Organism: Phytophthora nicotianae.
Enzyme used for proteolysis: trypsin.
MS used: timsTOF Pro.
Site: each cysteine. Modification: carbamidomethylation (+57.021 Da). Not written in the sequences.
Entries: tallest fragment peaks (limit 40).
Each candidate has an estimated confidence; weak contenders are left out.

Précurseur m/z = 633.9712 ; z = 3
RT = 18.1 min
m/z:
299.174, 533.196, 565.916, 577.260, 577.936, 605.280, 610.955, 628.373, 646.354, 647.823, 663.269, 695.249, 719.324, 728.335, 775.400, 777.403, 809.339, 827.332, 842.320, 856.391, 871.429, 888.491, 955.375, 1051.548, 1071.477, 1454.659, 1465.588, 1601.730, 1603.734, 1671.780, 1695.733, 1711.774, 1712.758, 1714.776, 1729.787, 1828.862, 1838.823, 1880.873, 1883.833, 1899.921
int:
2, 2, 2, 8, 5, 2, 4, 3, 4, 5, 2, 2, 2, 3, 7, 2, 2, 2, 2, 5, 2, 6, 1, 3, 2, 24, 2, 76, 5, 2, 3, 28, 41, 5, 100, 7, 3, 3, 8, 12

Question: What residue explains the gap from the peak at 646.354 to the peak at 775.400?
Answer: gap=129.046; residue=glutamate (E); residue mass=129.043

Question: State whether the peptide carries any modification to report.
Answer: No reportable modification.

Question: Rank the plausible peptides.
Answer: AVQFCNEYLEEQNKK, probability 99%

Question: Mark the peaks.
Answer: 299.174 -> b3; 646.354 -> y5; 647.823 -> y10^2; 719.324 -> y11-NH3^2; 775.400 -> y6; 856.391 -> y13-H2O^2; 888.491 -> y7; 1051.548 -> y8; 1454.659 -> y11; 1601.730 -> y12; 1711.774 -> y13-H2O; 1712.758 -> y13-NH3; 1729.787 -> y13; 1828.862 -> y14

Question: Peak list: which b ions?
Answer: b3.

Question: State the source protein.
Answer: P-type Ca(2+) transporter (L917_13045, W2KRL9), residues 470 to 484; the same sequence is also encoded elsewhere (other genes: 3).

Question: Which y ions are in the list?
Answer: y5, y6, y7, y8, y10, y11, y12, y13 and y14.

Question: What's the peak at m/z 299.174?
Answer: Ion b3 is the peak at m/z 299.174: the first 3 residues (AVQ), charge 1+.